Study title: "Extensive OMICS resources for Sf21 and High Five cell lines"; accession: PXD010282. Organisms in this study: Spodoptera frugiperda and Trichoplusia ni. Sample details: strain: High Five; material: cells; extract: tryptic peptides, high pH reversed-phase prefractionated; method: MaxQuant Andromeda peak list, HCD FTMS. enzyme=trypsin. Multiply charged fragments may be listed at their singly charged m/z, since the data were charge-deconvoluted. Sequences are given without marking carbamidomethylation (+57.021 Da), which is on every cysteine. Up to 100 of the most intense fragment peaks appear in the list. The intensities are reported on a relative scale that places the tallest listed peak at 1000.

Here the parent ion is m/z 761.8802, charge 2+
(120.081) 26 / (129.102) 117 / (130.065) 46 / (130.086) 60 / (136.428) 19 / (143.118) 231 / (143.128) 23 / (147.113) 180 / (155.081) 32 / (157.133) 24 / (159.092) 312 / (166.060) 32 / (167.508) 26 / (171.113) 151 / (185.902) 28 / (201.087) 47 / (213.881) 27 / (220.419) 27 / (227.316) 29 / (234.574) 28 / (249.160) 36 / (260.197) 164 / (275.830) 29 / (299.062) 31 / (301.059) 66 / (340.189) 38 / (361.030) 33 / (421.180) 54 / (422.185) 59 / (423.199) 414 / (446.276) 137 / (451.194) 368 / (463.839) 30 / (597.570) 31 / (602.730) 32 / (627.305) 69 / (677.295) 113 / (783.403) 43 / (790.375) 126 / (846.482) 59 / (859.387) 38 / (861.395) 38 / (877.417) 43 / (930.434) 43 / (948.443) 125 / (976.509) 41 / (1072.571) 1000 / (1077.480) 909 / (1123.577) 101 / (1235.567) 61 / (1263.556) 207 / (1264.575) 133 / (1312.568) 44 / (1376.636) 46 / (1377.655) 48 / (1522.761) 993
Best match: [Gln->pyro-Glu]-QTTHPELSAEWLK [0.99]
Modified residues: cyclisation to pyroglutamate on the N-terminus | Chemical formula: C69H103N17O22 | Monoisotopic mass: 1521.7464 Da | Mass error: -0.3 ppm | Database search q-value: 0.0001 | Neutral mass: 1521.746 Da
Interpreted peaks: y1-H2O = 129.102 | y1-NH3 = 130.086 | y1 = 147.113 | imm(W) = 159.092 | internal AE = 201.087 | y2 = 260.197 | internal PEL = 340.189 | a4 = 423.199 | y3 = 446.276 | b4 = 451.194 | b6 = 677.295 | b7 = 790.375 | y7 = 846.482 | b8-H2O = 859.387 | b8 = 877.417 | b9-H2O = 930.434 | b9 = 948.443 | y9 = 1072.571 | b10 = 1077.480 | a11 = 1235.567 | b11 = 1263.556 | b12 = 1376.636 | precursor = 1522.761